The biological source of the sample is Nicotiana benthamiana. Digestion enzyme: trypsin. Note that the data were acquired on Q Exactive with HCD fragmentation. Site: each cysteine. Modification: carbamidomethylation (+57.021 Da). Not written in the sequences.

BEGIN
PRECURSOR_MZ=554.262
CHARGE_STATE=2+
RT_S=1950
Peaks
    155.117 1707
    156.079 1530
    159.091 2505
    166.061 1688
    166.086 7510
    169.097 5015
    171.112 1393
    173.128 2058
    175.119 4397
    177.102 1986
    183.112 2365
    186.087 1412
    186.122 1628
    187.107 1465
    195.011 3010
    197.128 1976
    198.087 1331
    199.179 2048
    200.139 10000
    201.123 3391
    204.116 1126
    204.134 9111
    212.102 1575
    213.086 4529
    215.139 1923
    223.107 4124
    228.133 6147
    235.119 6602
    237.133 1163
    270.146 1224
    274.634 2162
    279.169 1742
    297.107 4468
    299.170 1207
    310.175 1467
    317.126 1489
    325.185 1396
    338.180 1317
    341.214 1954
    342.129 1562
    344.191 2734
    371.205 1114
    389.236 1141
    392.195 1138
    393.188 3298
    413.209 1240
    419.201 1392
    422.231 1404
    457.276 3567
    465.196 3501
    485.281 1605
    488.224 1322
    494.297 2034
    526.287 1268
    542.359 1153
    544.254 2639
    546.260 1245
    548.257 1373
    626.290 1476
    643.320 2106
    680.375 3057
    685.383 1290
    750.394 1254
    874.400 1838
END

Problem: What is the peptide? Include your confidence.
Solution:
#1 NIANMVPAYD: very strong

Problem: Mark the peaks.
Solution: 200.139 is a2, 228.133 is b2, 297.107 is y2, 299.170 is b3, 317.126 is internal ANM, 413.209 is b4, 465.196 is y4, 544.254 is b5, 626.290 is b6-NH3, 643.320 is b6

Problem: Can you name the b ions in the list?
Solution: b2, b3, b4, b5 and b6.

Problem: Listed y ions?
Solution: y2 and y4.